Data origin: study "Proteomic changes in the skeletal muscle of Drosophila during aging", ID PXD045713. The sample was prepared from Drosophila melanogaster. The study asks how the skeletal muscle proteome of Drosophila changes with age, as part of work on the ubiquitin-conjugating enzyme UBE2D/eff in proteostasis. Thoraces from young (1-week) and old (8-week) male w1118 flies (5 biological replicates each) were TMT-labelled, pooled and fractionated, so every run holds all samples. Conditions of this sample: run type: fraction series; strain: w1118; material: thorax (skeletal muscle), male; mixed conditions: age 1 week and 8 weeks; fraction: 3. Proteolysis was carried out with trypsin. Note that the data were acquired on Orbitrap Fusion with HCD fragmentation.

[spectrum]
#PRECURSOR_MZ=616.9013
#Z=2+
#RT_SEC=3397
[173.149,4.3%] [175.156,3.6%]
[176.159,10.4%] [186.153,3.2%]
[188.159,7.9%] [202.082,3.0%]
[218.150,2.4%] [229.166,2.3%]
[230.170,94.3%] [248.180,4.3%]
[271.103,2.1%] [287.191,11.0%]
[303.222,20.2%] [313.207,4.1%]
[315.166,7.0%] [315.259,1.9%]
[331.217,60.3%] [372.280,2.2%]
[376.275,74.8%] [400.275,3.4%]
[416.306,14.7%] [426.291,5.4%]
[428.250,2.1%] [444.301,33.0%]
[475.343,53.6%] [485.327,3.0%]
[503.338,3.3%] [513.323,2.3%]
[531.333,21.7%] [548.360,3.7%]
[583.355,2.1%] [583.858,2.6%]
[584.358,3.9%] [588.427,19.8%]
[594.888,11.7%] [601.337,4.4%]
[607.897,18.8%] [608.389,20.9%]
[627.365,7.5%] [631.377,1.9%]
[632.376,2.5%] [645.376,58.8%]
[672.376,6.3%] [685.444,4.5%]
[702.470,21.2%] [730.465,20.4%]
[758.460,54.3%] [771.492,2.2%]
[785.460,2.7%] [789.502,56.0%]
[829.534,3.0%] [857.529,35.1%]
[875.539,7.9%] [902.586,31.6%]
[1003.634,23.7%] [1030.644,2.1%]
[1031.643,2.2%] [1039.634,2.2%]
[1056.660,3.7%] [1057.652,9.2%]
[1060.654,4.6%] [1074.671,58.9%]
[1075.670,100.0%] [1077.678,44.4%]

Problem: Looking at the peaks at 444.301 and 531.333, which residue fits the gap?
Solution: The step is 87.032; serine (S) has residue mass 87.032 and matches it.

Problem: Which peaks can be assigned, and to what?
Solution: 376.275 -> y1 | 475.343 -> y2 | 588.427 -> y3 | 702.470 -> y4 | 789.502 -> y5 | 902.586 -> y6 | 331.217 -> b1 | 444.301 -> b2 | 531.333 -> b3 | 645.376 -> b4 | 758.460 -> b5 | 857.529 -> b6 | 685.444 -> y4-NH3 | 771.492 -> y5-H2O | 426.291 -> b2-H2O | 513.323 -> b3-H2O | 627.365 -> b4-H2O | 303.222 -> a1 | 416.306 -> a2 | 503.338 -> a3 | 730.465 -> a5 | 829.534 -> a6 | 607.897 -> p-H2O²⁺ | 608.389 -> p-NH3²⁺ | 202.082 -> internal-SN | 315.166 -> internal-ISN | 428.250 -> internal-ISNI | 230.170 -> intact tag

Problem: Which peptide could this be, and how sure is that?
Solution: (tmt)-TISNIVK(tmt)
Reliability: 99%

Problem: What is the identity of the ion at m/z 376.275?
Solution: The ion at m/z 376.275 is y1, corresponding to the last residue (K), charge 1+.

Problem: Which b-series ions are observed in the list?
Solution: b1, b2, b3, b4, b5 and b6.